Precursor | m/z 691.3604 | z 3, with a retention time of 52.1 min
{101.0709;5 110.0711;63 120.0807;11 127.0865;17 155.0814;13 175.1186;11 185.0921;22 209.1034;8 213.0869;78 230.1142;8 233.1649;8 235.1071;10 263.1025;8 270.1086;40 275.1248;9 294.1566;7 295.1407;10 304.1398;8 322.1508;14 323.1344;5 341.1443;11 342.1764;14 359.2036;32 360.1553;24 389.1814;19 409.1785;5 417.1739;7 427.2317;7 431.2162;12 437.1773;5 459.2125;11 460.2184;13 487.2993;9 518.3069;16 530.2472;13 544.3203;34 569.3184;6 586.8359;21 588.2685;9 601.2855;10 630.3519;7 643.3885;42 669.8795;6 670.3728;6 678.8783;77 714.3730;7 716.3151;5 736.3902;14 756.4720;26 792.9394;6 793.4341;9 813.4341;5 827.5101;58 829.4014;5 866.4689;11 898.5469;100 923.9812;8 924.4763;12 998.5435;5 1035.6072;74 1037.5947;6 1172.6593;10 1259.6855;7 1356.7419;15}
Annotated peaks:
101.0709: a2
110.0711: imm(H)
120.0807: imm(F)
127.0865: GP-CO internal
155.0814: GP internal
175.1186: y1
185.0921: PS internal
209.1034: HA internal
213.0869: PD internal
235.1071: DF-CO internal
263.1025: DF internal
270.1086: GPD internal
275.1248: HH internal
304.1398: PSH-H2O internal
322.1508: PSH internal
323.1344: b4-H2O
341.1443: b4
342.1764: y3-NH3
359.2036: y3
360.1553: PDF internal
417.1739: GPDF internal
437.1773: DPSH internal
459.2125: PSHH internal
487.2993: y4
518.3069: y10++
530.2472: PSHHA internal
544.3203: y5
586.8359: y11++
588.2685: PDFID internal
601.2855: PSHHAA internal
630.3519: y12++
643.3885: y6
669.8795: y13-H2O++
678.8783: y13++
736.3902: y14++
756.4720: y7
792.9394: y15++
793.4341: y15++ iso1
827.5101: y8
866.4689: y16++
898.5469: y9
923.9812: y17++
924.4763: y17++ iso1
1035.6072: y10
1172.6593: y11
1259.6855: y12
1356.7419: y13
Possible peptides:
1) AGPDFIDPSHHAAIVGKPSR	firm, 99%
Modified residues: none | Elemental formula: C92H142N28O27 | Calculated mass: 2071.0599 Da | Share of listed intensity explained: 88% | Cleavages seen: 16 of 19 | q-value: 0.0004 | Source protein: Cobyrinate a,c-diamide synthase (cbiA, A0A558GBF0) | Protein positions: 38-57 | Protein's organism: Haloferax volcanii | Precursor neutral mass: 2071.059 Da | Residues whose order the peaks leave open: A1-P3, P18-S19

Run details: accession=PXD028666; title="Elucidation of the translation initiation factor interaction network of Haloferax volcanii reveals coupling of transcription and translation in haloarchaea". Species of origin: Haloferax volcanii. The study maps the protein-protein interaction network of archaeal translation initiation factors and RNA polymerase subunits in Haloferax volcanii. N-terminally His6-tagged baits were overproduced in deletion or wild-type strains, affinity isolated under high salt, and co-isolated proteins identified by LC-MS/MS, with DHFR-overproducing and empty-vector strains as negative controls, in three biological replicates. Conditions of this sample: material: cytoplasmic extract, nickel affinity eluate; extract: His6-tag co-affinity isolation, tryptic digest. Peptides were generated by digestion with trypsin. The fragmentation method was HCD, and the measurements were made on LTQ Orbitrap Velos.